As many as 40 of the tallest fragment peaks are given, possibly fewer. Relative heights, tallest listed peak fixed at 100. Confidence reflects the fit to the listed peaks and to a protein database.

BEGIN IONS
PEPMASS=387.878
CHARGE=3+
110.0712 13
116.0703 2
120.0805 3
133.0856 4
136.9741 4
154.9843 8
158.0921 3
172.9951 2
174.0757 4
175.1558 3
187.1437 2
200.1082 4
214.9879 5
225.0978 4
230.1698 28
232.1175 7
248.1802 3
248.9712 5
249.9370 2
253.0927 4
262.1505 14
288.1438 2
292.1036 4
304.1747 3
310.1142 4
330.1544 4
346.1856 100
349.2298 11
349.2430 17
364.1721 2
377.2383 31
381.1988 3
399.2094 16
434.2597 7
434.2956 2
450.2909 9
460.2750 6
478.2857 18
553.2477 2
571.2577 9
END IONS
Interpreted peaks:
262.15 → y2 +SR
399.21 → y3 +H
200.11 → y3^2+
571.26 → y5 +GD
377.24 → b1 +[TMT6plex]-F
478.29 → b2 +T
158.09 → y1-17
381.20 → y3-18
553.25 → y5-18
460.28 → b2-18
349.24 → a1
450.29 → a2
310.11 → int. GDH
110.07 → immonium H
120.08 → immonium F
230.17 → cleaved tag
Best match: [TMT6plex]-FTIGDHSR (high, 99%)
Molecular formula: C48[13C]4H81N14[15N]O15 | Matched intensity: 48% | Residues the ladder does not order: G4-D5, S7-R8

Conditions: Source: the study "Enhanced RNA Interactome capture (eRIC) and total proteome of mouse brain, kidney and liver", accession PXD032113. organism=Mus musculus. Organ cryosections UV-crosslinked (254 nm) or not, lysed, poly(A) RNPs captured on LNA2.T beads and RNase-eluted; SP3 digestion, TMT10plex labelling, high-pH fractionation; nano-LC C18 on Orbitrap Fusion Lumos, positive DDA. Sample conditions: strain: C57BL/6J; genotype: wild type. Proteolysis: trypsin. MS/MS acquired on Orbitrap Fusion Lumos.